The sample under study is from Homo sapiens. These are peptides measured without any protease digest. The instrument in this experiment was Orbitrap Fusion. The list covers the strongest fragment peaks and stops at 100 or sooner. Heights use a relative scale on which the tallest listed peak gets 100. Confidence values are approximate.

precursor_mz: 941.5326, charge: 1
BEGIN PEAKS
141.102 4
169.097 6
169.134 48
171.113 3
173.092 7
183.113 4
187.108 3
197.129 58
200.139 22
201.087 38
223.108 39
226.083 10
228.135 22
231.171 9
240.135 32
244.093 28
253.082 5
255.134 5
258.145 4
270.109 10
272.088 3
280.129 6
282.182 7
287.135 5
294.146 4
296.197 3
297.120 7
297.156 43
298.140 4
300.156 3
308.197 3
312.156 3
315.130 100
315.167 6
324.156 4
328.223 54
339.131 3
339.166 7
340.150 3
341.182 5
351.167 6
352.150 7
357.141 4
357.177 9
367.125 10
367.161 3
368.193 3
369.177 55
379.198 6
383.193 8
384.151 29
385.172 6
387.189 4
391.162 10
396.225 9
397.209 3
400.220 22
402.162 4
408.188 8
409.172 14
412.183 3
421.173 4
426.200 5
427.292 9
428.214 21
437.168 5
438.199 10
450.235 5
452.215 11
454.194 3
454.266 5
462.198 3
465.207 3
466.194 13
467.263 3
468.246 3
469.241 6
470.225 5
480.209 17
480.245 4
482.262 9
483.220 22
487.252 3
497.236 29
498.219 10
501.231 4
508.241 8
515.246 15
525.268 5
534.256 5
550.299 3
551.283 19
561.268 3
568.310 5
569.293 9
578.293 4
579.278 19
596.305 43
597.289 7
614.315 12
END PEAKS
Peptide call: AENLSVPVI
Probability: 99%
PTMs: none
Calculated monoisotopic mass: 940.5229 Da
Matched intensity: 37%
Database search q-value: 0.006
Organism: Homo sapiens
Precursor neutral mass: 940.525 Da
Peak labels: a2 at 173.092, b2 at 201.087, y2 at 231.171, a3 at 287.135, int VPV at 296.197, int NLS-H2O at 297.156, b3 at 315.130, int NLS at 315.167, y3 at 328.223, int ENL-H2O at 339.166, int ENL at 357.177, a4 at 400.220, y4 at 427.292, b4 at 428.214, a5 at 487.252, b5-H2O at 497.236, b5-NH3 at 498.219, b5 at 515.246, b6-H2O at 596.305, b6-NH3 at 597.289, b6 at 614.315